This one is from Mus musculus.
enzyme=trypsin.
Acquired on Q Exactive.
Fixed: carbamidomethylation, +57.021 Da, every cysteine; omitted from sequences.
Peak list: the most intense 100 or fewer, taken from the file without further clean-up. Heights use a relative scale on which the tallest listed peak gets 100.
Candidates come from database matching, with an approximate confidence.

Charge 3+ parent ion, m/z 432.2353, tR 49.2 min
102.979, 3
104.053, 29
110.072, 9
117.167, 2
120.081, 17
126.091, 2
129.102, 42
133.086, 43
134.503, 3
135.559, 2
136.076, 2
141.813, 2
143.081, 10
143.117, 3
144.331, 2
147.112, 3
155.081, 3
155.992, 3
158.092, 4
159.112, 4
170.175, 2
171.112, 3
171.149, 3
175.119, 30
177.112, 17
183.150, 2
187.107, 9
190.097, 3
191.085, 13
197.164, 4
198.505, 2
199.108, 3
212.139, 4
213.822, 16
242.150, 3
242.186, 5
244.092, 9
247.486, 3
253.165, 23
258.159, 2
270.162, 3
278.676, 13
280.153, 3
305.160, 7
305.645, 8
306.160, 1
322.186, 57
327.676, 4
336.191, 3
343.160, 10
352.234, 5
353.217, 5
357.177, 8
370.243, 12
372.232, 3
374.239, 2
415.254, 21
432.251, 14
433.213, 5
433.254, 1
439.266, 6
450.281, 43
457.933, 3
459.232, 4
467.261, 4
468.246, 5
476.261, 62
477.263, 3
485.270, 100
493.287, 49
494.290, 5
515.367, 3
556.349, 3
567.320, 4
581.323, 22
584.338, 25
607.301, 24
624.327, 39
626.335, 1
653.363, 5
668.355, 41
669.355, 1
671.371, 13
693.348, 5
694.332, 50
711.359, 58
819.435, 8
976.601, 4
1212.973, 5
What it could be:
#1 KLQDVSMK[Carbamyl]FR (strong)
Molecular formula: C56H95N17O16S; Mass error: -1.8 ppm; Intensity explained: 61%; Bond coverage: 8 of 9; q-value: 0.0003; Protein: Dystrophin (Dmd, P11531); Species: Mus musculus; Precursor neutral mass: 1293.684 Da; Residues whose order the peaks leave open: K1-L2
Fragment annotation: 485.270: b4; 476.261: y3-17; 711.359: y5; 322.186: y2; 694.332: y5-17; 493.287: y3; 624.327: y4; 175.119: y1; 104.053: immonium M; 584.338: b5; 607.301: y4-17; 177.112: b3-17^2; 120.081: immonium F; 671.371: b6; 370.243: b3; 343.160: internal-QDV; 244.092: internal-QD; 187.107: internal-VS; 357.177: internal-LQD; 305.160: y2-17; 653.363: b6-18; 468.246: b4-17; 494.290: y3 13C; 352.234: b3-18; 242.186: b2; 353.217: b3-17; 693.348: y5-18; 159.112: internal-VS-28; 467.261: b4-18; 158.092: y1-17; 327.676: b6-17^2; 242.150: internal-LQ; 336.191: b6^2; 477.263: y3-17 13C; 306.160: y2-17 13C